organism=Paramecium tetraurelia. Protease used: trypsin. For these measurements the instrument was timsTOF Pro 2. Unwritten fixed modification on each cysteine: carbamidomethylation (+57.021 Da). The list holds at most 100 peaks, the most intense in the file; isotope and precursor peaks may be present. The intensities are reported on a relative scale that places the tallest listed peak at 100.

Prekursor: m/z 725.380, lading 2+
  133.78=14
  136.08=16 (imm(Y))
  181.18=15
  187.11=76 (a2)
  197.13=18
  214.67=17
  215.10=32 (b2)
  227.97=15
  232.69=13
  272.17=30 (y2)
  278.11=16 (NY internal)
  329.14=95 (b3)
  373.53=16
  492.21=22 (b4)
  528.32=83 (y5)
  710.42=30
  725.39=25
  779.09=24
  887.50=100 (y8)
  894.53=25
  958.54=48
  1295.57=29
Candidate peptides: {"DVNYALM[+15.9949]VGAKPR": "99%"}
Theoretical neutral mass: 1448.7446 Da; Share of listed intensity explained: 62%; Backbone bonds with an ion: 6 of 12; Residues the ladder does not order: D1-V2, L6-V8, G9-K11, P12-R13